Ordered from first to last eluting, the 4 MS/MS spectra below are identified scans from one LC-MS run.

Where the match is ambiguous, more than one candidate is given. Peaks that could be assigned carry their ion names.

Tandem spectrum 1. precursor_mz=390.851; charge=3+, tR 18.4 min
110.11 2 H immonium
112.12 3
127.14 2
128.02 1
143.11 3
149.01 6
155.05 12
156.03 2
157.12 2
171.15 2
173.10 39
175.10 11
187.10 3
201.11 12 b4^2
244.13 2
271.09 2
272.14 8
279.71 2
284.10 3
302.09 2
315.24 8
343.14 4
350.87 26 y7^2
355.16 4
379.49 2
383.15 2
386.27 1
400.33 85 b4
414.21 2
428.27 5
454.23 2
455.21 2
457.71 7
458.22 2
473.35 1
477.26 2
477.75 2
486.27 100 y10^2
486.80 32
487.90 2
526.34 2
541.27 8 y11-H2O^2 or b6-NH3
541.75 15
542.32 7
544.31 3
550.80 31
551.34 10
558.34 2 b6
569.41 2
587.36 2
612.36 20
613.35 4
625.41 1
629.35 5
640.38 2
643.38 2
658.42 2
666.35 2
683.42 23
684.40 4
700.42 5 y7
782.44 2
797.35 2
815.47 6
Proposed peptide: AKAEASSGDHPT - firm, 99%
Modifications: none
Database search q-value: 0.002
Precursor neutral mass: 1169.531 Da
Peptide ends: one end was not made by the enzyme

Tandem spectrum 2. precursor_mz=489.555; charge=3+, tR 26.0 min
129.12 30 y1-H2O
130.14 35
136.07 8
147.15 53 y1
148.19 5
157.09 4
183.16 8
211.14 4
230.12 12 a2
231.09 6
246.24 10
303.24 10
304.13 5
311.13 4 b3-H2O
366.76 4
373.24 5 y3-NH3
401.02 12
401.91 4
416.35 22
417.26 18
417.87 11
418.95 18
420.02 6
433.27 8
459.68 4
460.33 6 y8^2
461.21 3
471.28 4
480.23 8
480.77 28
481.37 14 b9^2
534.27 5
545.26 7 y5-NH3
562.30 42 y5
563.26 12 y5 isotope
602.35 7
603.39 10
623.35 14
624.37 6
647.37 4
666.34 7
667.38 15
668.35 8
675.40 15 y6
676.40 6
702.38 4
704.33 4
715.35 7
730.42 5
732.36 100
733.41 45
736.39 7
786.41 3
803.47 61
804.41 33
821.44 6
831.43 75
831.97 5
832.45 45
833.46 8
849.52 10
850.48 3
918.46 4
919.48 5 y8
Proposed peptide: EKAM(ox)AEDLGDQDK isolated at M+1 - good, 90%; else KEAM(ox)AEDLGDQDK isolated at M+1 - speculative, 5%
The peaks leave doubt about the order of one residue pair.
Modifications: oxidation on M4
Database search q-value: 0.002
Precursor neutral mass: 1465.643 Da (M+1 peak)

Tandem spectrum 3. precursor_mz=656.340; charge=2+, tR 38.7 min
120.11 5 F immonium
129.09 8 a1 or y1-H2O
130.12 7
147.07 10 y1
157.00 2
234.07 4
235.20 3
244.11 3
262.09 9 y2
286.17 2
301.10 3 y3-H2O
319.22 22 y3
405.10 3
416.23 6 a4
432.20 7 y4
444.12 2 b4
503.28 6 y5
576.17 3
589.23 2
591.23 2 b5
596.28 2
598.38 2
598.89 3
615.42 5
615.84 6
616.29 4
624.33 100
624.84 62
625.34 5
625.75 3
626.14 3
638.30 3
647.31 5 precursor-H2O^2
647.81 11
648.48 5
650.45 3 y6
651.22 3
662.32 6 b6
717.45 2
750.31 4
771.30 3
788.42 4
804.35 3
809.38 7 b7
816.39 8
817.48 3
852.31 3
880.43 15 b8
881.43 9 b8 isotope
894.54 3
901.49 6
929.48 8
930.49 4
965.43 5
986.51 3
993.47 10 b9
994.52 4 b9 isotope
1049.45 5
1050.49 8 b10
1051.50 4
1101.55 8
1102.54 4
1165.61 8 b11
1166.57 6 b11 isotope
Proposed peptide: RSSIM(ox)AFAIGN(deam)K - firm, 99%
Modifications: oxidation on M5 and deamidation on N11
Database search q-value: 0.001
Precursor neutral mass: 1310.665 Da

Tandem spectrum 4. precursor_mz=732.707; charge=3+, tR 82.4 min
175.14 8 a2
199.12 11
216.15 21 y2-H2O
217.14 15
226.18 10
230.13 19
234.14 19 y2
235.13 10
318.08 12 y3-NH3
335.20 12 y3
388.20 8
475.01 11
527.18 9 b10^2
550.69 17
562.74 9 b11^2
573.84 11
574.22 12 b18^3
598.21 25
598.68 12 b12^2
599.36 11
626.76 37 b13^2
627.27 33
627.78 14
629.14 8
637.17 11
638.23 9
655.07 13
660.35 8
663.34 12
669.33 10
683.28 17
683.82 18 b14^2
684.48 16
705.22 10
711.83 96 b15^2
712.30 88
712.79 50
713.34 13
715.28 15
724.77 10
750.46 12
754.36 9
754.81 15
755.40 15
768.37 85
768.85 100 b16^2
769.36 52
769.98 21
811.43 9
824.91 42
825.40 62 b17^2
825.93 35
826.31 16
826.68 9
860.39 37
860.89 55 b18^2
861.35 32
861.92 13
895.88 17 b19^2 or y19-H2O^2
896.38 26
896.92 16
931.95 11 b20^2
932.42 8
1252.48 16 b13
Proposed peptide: DSQGHGRDLSAAGIGLLAAATQS - firm, 99%
Modifications: none
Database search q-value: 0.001
Precursor neutral mass: 2195.099 Da
Peptide ends: one end was not made by the enzyme

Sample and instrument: Organism: Homo sapiens. Guanidine hydrochloride lysis, LysC/trypsin digestion, C18 desalting; label-free DDA on EASY-nLC 1200 with 50-cm C18 column coupled to Orbitrap Eclipse, HCD fragmentation with ion trap detection. The sample: clinical group: ovarian surgery patients. Protease for the digest: trypsin. Tandem mass spectra were obtained on Orbitrap Eclipse by means of HCD fragmentation. MS2 resolution: low (0.5 m/z tolerance).